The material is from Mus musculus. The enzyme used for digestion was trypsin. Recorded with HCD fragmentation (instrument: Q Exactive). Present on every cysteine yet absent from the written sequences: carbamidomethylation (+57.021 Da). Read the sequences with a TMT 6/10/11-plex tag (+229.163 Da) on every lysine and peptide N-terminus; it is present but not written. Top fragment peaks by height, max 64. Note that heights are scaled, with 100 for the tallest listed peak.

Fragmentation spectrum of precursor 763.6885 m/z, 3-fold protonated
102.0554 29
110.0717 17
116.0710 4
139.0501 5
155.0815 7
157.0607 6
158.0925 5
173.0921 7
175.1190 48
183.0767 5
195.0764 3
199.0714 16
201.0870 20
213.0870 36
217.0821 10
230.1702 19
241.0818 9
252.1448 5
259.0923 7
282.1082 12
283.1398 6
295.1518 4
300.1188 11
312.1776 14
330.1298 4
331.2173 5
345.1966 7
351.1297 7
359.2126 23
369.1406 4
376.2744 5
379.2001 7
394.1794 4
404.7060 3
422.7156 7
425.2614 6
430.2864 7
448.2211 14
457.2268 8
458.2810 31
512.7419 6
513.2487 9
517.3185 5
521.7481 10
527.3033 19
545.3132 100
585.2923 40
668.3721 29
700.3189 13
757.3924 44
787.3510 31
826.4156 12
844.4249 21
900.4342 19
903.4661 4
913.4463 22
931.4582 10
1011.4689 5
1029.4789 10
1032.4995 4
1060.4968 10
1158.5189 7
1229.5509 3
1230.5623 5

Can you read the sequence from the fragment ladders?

The 3+ precursor at m/z 763.6885 corresponds to a neutral mass of 2288.044 Da.

The y series goes from the C-terminus, and its starting value is water plus a proton (19.018):
y1 175.1190: +156.1012 = R
y2 312.1776: +137.0586 = H
y3 425.2614: +113.0838 = L/I
y4 585.2923: +160.0309 = C(+57.02)
y5 700.3189: +115.0266 = D
y6 787.3510: +87.0321 = S
y7 900.4342: +113.0832 = L/I
y8 1029.4789: +129.0447 = E
y9 1158.5189: +129.0400 = E
y10 1229.5509: +71.0320 = A
How far from the last y ion to MH+? 1059.50 = an unread stretch

b series, read from the N-terminus, beginning at a proton (1.007):
b1 359.2126: +358.2053 = E with the terminal +229.16
b2 458.2810: +99.0684 = V
b3 545.3132: +87.0322 = S
b5 757.3924: +212.0792 = a gap (could be D + P, in either order)
b6 844.4249: +87.0325 = S
b7 931.4582: +87.0333 = S
b8 1060.4968: +129.0386 = E

These singly charged ions give only part of the sequence: EVS[gap 212.0792]SSEAEELSDCLHR. Read L as L or I.

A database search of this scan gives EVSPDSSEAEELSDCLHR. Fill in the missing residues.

212.0792: PD, 212.080 by calculation
Its calculated mass is 2288.043 Da, and the precursor gives 2288.044.

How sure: high, 99%
Identified fragments: y1+ (175.1190), y2+ (312.1776), y3+ (425.2614), y4+ (585.2923), y5+ (700.3189), y6+ (787.3510), y6++ (394.1794), y7+ (900.4342), y8+ (1029.4789), y9+ (1158.5189), y10+ (1229.5509), b1+ (359.2126), b2+ (458.2810), b3+ (545.3132), b5+ (757.3924), b6+ (844.4249), b7+ (931.4582), b8+ (1060.4968), y1-NH3+ (158.0925), y2-NH3+ (295.1518), y8-H2O+ (1011.4689), b3-H2O+ (527.3033), b6-H2O+ (826.4156), b7-H2O+ (913.4463), a1+ (331.2173), a2+ (430.2864), a3+ (517.3185), a7+ (903.4661), a8+ (1032.4995), int. EA-CO (173.0921), int. EA-H2O (183.0767), int. SE-H2O (199.0714), int. EA (201.0870), int. PD (213.0870), int. SE (217.0821), int. EE-H2O (241.0818), int. EE (259.0923), int. SPD-H2O (282.1082), int. SPD (300.1188), int. EAE (330.1298), E immonium (102.0554), H immonium (110.0717), cleaved tag (230.1702), y10+ isotope (1230.5623)